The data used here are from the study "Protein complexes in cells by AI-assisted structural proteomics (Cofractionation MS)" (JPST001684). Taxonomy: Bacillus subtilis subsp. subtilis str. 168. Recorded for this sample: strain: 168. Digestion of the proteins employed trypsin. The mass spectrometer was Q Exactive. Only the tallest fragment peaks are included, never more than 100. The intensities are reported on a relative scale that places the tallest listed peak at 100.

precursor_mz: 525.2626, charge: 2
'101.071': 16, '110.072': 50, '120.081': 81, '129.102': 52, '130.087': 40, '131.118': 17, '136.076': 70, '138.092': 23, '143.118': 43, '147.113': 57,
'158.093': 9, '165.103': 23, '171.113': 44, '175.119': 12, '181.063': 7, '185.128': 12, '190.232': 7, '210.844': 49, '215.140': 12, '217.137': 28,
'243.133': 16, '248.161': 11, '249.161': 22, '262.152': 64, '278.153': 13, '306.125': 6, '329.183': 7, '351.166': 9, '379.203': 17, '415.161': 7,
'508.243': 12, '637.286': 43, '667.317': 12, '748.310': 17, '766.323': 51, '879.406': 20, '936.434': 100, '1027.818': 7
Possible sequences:
#1 LGLEEETMK (very high, 99%)
Formula: C44H76N10O17S; Mass error: -0.4 ppm; Share of listed intensity explained: 48%; Bonds covered: 8 of 8; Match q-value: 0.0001; Measured neutral mass: 1048.511 Da; Order not shown by the fragments: none
Peak labels: 147.113 (y1) | 278.153 (y2) | 379.203 (y3) | 508.243 (y4) | 637.286 (y5) | 766.323 (y6) | 879.406 (y7) | 936.434 (y8) | 171.113 (b2) | 129.102 (y1-H2O) | 130.087 (y1-NH3) | 143.118 (a2) | 215.140 (LE-CO internal) | 243.133 (LE internal)